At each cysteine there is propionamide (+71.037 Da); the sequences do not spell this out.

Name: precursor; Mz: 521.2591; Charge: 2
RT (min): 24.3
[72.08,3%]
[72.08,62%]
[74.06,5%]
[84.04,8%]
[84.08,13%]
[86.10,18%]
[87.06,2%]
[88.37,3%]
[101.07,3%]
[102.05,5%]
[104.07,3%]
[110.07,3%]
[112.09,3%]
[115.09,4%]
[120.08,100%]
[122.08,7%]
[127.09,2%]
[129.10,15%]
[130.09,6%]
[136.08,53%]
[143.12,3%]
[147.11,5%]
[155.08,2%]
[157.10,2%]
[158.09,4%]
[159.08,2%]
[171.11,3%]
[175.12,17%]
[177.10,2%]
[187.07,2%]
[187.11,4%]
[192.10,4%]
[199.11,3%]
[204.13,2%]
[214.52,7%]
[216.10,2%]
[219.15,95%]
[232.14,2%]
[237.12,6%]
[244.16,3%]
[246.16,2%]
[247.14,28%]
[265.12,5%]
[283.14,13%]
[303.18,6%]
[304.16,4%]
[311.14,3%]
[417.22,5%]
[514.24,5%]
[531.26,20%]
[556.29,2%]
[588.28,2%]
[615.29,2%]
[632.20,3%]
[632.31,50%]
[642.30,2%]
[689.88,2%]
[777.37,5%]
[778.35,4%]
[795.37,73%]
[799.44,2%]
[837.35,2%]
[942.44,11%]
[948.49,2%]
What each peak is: 175.12 is y1+, 246.16 is y2+, 303.18 is y3+, 417.22 is y4+, 531.26 is y5+, 632.31 is y6+, 795.37 is y7+, 942.44 is y8+, 247.14 is b2+, 158.09 is y1-NH3+, 514.24 is y5-NH3+, 777.37 is y7-H2O+, 778.35 is b7-H2O+, 219.15 is a2+, 216.10 is TN internal, 237.12 is YT-CO internal, 265.12 is YT internal, 283.14 is FY-CO internal, 311.14 is FY internal, 72.08 is Imm-V, 74.06 is Imm-T, 87.06 is Imm-N, 112.09 is Imm-R-NH3, 120.08 is Imm-F, 136.08 is Imm-Y
Peptide call: VFYTNNGAR
Reliability: 99%
Mods: none
Chemical formula: C46H68N14O14
Calculated mass: 1040.5039 Da
Intensity explained: 78%
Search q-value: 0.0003
From protein: Uncharacterized protein (PCOR1465_LOCUS360, A0A7S1HPS5)
Order taken from the database: none

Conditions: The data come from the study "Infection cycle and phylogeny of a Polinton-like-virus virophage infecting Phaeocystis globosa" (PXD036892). Sample conditions: method: Q Exactive HF. Peptides were generated by digestion with trypsin. The data were collected using HCD fragmentation.